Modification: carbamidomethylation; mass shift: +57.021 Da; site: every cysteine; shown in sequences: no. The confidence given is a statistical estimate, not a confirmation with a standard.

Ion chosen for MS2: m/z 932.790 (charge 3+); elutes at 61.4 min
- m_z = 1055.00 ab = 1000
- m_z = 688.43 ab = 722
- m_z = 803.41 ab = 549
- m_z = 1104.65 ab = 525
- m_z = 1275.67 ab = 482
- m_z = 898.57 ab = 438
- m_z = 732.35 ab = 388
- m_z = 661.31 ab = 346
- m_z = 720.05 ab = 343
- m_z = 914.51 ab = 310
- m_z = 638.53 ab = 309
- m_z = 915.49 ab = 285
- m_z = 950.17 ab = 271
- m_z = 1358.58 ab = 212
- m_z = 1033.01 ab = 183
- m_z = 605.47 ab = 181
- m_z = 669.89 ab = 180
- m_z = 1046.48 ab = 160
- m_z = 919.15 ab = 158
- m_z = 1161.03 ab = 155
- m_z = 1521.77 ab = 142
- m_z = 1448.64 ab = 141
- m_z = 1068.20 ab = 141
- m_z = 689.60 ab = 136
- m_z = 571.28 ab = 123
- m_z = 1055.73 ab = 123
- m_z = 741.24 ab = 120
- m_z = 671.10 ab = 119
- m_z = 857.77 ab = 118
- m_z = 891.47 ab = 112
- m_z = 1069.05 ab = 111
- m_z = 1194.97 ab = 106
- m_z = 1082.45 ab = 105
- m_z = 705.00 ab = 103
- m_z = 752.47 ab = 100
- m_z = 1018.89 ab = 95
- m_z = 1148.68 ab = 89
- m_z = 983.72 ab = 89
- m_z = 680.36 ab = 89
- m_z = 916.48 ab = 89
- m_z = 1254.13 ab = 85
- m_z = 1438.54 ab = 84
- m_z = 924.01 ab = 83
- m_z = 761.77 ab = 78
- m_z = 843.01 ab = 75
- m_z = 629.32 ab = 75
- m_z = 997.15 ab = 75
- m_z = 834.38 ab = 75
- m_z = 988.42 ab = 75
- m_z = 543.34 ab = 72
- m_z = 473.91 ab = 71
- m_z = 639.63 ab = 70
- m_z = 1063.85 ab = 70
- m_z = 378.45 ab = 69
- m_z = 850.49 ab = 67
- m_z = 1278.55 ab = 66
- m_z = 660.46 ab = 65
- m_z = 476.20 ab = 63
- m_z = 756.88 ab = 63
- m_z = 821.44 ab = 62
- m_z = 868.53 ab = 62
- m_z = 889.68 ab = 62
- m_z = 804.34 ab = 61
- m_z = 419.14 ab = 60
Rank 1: EM(+15.99)AQIVPLPSIYYPDFIAANQEDR - 0.99
Modifications: oxidation on M2 | Share of listed intensity explained: 63% | Backbone bonds with an ion: 13 of 23 | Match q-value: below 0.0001 | Measured neutral mass: 2795.348 Da | Order taken from the database: E1-Q4, P7-L8, P9-S10, I11-Y12, P14-F16, N20-Q21, D23-R24
Assigned peaks:
419.14  y3
476.20  b4
571.28  b5-H2O
638.53  y11^2
660.46  a6
661.31  y5
688.43  b6
689.60  b6 13C
720.05  y12^2
732.35  y6
752.47  b13-H2O^2
803.41  y7
804.34  y7 13C
898.57  b8
916.48  y8
950.17  y16^2
1033.01  b18^2
1046.48  y9-NH3
1055.00  y18^2
1082.45  b10
1104.65  y19^2
1161.03  y20^2
1254.13  b22^2
1275.67  y11
1438.54  y12
1521.77  b13

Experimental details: The sample was taken from Verticillium longisporum. Conditions of this sample: strain: Vl43; material: culture supernatant (exoproteome); medium: simulated xylem medium; time: 4 days in test medium after 4 days pre-culture. The digest was prepared with trypsin. The spectra come from LTQ Orbitrap Velos, and fragmentation was by CID. The fragment scans are low resolution (about ±0.5 m/z).